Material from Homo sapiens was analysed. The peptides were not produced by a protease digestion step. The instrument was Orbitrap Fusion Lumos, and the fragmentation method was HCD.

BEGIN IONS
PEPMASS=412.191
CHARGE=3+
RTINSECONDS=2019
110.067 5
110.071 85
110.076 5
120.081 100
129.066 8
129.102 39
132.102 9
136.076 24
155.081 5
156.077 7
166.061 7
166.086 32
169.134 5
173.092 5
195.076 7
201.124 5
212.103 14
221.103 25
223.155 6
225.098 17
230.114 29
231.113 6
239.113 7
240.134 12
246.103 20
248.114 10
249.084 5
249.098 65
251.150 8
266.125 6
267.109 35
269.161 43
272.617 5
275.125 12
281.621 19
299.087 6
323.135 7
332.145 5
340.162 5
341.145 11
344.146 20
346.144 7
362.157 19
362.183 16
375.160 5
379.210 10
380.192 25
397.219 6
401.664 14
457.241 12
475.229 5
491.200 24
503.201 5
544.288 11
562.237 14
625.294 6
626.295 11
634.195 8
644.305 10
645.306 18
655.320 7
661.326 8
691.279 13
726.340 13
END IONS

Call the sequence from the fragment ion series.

Precursor neutral mass is 1233.551 Da (m/z 412.191, charge state 3+).

In the y series, reading runs from the C-terminus and begins at water plus a proton (19.018):
y1 132.102: +113.084 = L/I
y2 269.161: +137.059 = H
y3 397.219: +128.058 = Q
y4 544.288: +147.069 = F
Going from the last y ion to the whole peptide (MH+): 690.27 = a stretch of undetermined residues

The b series is read from the N-terminus and starts from a proton (1.007):
b2 225.098: +224.091 = a mass that would fit H + S
b3 362.157: +137.059 = H
b4 491.200: +129.043 = E
b5 562.237: +71.037 = A
b6 691.279: +129.042 = E

What the steps support is [224.091]HEAEFQHL; they leave the rest open. Each L may be isoleucine.

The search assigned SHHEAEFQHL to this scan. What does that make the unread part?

224.091: SH, 224.091 by calculation
Whole peptide: calculated 1233.553 Da, measured 1233.551.

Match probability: 99%
Annotated peaks: y1 (132.10) | y2 (269.16) | y3 (397.22) | y4 (544.29) | b2 (225.10) | b3 (362.16) | b4 (491.20) | b4²⁺ (246.10) | b5 (562.24) | b5²⁺ (281.62) | b6 (691.28) | b6²⁺ (346.14) | y2-H2O (251.15) | y3-H2O (379.21) | y3-NH3 (380.19) | y5-H2O (655.32) | b3-H2O (344.15) | b5-H2O²⁺ (272.62) | internal-HE-CO (239.11) | internal-HE-H2O (249.10) | internal-QH (266.13) | internal-HE (267.11) | internal-HH (275.13) | immonium H (110.07) | immonium F (120.08)